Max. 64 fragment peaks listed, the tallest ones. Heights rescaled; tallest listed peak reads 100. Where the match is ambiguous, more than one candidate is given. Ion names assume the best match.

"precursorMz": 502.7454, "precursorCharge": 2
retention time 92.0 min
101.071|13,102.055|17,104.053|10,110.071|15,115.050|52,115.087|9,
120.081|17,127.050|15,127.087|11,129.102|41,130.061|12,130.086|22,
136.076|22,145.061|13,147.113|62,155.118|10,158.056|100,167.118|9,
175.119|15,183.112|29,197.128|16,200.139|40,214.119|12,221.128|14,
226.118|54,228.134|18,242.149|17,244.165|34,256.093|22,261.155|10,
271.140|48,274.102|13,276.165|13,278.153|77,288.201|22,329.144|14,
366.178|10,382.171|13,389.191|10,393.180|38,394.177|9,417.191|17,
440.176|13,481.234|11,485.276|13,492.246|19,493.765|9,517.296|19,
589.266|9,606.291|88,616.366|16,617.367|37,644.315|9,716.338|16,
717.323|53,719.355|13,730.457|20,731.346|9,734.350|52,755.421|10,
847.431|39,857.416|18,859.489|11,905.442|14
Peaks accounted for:
y1 +K 147.113
y2 +M 278.153
y3 +D 393.180
y4 +V 492.246
y5 +N 606.291
y6 +Q 734.350
y7 +L 847.431
b1 +[Carbamyl]-N 158.056
b2 +L 271.140
y1-H2O 129.102
y1-NH3 130.086
y5-NH3 589.266
y6-H2O 716.338
y6-NH3 717.323
b3-NH3 382.171
a1 130.061
internal NV 214.119
internal LQ 242.149
internal NVD 329.144
imm. Q 101.071
imm. M 104.053
Likeliest peptide: [Carbamyl]-NLQNVDMK - confident, 99%
Modified residues: carbamylation on the N-terminus
Calculated monoisotopic mass: 1003.4757 Da
Precursor mass error: +0.6 ppm
Bond coverage: 7 of 7
From protein: CD44 antigen (CD44, P16070)
Neutral mass: 1003.476 Da

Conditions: Source species: Homo sapiens. Sample details: material: cell line; strain: 59M. Digestion protease: trypsin. Note that fragmentation was by HCD.